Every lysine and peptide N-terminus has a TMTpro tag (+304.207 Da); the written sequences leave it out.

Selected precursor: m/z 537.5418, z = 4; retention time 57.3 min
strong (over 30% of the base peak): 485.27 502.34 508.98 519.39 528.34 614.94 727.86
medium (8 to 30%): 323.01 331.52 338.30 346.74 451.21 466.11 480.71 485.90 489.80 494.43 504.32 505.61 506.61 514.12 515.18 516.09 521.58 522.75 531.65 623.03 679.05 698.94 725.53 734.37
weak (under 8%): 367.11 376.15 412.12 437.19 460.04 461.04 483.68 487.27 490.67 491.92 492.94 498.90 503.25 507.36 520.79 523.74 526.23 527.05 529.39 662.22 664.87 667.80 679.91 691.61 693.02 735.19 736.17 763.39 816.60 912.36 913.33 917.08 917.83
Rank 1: AEGGGGGGRPGAPAAGDGK (confidence 99%)
Precursor mass error: +0.2 ppm
Intensity explained: 14%
Cleavages seen: 3 of 18
Source protein: Heterogeneous nuclear ribonucleoprotein U (HNRNPU, Q00839)
Species: Homo sapiens
Order taken from the database: A1-R9, P10-A12, P13-G18
Labelled peaks:
- 614.94: b12++
- 502.34: b9++
- 451.21: y1+
- 734.37: b15++ or y5-NH3+
- 698.94: b14++ or y13-H2O++
- 725.53: b15-H2O++

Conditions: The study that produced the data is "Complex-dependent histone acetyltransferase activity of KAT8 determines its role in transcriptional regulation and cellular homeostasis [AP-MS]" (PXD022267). Derived from Homo sapiens. The sample: strain: THP-1; material: cells, anti-FLAG immunoprecipitate; treatment: anti-FLAG pull-down; mixed bait: parental, FLAG-KANSL2, FLAG-KANSL3, FLAG-KAT8. Proteins were proteolysed with trypsin. Instrument: Orbitrap Fusion Lumos, CID. Fragment m/z values are accurate only to about 0.5.